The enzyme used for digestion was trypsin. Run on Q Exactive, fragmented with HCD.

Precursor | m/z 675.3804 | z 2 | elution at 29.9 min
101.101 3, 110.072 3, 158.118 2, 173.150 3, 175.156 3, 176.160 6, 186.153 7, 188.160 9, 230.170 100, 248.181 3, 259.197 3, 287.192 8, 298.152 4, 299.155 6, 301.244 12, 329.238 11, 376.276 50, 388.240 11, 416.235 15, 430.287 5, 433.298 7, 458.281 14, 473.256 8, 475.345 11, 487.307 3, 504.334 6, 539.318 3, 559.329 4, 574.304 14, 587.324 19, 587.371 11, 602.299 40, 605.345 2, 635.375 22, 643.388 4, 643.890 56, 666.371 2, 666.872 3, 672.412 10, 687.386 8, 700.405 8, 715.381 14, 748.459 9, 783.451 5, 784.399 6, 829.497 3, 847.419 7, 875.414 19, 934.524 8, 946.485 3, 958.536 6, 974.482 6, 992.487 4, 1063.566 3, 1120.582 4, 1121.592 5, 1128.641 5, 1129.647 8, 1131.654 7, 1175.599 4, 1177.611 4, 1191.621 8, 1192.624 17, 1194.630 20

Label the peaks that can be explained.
[(230.170, "whole tag"), (376.276, "y1"), (602.299, "b4"), (635.375, "y3"), (875.414, "b6"), (416.235, "b2"), (715.381, "b5"), (574.304, "a4"), (388.240, "a2"), (475.345, "y2"), (748.459, "y4"), (287.192, "b1"), (934.524, "y6"), (687.386, "a5"), (473.256, "b3"), (847.419, "a6"), (974.482, "b7"), (946.485, "a7"), (666.872, "p-NH3 2+"), (259.197, "a1"), (1063.566, "y7"), (666.371, "p-H2O 2+")]

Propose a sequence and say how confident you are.
[TMT6plex]-GEGEIC[Carbamidomethyl]VK[TMT6plex] (secure)

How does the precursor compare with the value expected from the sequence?
The theoretical value, m/z 675.3786, yields a relative error of +2.7 ppm.

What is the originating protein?
Long-chain-fatty-acid--CoA ligase 6 (Acsl6, Q91WC3), residues 504 to 511.

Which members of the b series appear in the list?
b1, b2, b3, b4, b5, b6 and b7.